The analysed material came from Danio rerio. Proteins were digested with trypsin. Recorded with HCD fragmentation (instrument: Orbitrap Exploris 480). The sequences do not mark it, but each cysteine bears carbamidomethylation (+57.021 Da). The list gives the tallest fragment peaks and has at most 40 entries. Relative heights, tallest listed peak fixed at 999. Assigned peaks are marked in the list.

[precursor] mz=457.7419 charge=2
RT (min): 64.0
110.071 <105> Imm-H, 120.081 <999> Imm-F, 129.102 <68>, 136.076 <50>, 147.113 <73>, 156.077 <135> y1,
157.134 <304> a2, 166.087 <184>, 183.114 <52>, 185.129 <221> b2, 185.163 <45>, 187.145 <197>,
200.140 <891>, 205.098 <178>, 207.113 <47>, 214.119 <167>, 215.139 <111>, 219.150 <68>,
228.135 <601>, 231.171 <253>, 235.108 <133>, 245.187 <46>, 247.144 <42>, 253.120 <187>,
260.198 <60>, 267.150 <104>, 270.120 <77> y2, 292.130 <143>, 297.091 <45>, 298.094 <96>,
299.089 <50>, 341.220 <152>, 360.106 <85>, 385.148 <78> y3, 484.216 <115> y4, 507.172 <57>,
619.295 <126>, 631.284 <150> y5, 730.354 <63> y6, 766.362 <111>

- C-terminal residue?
  H (histidine).

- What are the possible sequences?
  ALVFVDNH, probability 99%